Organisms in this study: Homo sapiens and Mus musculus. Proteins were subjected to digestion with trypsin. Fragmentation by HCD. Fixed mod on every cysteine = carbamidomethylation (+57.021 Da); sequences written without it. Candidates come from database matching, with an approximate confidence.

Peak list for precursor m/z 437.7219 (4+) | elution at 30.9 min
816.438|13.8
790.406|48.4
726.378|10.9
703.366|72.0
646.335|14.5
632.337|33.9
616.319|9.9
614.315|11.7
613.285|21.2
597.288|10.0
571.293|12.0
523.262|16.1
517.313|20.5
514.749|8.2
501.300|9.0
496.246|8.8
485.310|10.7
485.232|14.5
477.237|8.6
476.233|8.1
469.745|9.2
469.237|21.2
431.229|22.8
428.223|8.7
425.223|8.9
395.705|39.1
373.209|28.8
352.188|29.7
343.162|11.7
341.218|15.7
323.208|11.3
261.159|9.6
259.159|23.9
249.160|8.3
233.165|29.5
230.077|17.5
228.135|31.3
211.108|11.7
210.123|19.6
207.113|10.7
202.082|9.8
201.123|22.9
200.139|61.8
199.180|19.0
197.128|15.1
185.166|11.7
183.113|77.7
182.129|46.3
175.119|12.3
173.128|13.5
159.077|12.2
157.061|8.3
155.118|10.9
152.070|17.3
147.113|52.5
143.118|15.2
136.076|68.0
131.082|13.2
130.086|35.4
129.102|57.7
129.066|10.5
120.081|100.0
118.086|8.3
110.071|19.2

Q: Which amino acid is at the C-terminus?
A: Lysine, i.e. K.

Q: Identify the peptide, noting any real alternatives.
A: NLTSSSLNDISDKPEK [99%]

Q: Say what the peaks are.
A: 147.113 y1, 373.209 y3, 501.300 y4, 616.319 y5, 352.188 y6^2, 816.438 y7, 523.262 y9^2, 228.135 b2, 703.366 b7, 129.102 y1-H2O, 130.086 y1-NH3, 514.749 y9-NH3^2, 571.293 y10-NH3^2, 614.315 y11-H2O^2, 210.123 b2-H2O, 211.108 b2-NH3, 485.232 b5-H2O, 200.139 a2, 343.162 internal LND

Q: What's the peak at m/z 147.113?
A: m/z 147.113 is assigned as y1, that is, the last residue (K), charge 1+.